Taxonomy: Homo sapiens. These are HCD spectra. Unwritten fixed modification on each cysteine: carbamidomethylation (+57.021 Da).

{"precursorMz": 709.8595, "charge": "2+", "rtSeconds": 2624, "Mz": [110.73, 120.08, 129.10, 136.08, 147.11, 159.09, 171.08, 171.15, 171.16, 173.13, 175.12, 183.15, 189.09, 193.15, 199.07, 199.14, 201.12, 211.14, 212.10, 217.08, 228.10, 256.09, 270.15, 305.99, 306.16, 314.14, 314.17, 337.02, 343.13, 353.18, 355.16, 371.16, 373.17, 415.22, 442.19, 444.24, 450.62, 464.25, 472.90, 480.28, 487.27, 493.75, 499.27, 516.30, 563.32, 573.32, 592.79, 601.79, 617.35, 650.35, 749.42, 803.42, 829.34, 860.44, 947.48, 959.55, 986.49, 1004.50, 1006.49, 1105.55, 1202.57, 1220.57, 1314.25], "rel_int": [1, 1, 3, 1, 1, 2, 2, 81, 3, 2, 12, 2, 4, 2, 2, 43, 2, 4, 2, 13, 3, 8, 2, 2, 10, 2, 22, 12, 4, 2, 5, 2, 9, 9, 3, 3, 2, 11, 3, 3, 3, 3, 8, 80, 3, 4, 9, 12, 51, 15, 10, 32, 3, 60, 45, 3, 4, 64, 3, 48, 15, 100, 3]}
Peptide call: VVDTGSGWTPLMR (confidence 99%)
Modified residues: none
Molecular formula: C62H99N17O19S
Monoisotopic mass: 1417.7024 Da
Intensity explained: 84%
Cleavages seen: 10 of 12
Taxon: Homo sapiens
Neutral mass: 1417.704 Da
Residues the ladder does not order: P10-L11
Peak labels:
m/z 1220.57: y(11)
m/z 171.15: a(2)
m/z 516.30: y(4)
m/z 1004.50: y(9)
m/z 860.44: y(7)
m/z 617.35: y(5)
m/z 1105.55: y(10)
m/z 947.48: y(8)
m/z 199.14: b(2)
m/z 803.42: y(6)
m/z 314.17: b(3)
m/z 1202.57: y(11)-H2O
m/z 217.08: internal-DT
m/z 601.79: y(11)-H2O++
m/z 175.12: y(1)
m/z 306.16: y(2)
m/z 415.22: b(4)
m/z 373.17: internal-VDTG
m/z 499.27: y(4)-NH3
m/z 189.09: internal-DT-CO
m/z 211.14: internal-PL
m/z 986.49: y(9)-H2O
m/z 493.75: y(9)-H2O++
m/z 159.09: immonium W
m/z 183.15: internal-PL-CO
m/z 199.07: internal-DT-H2O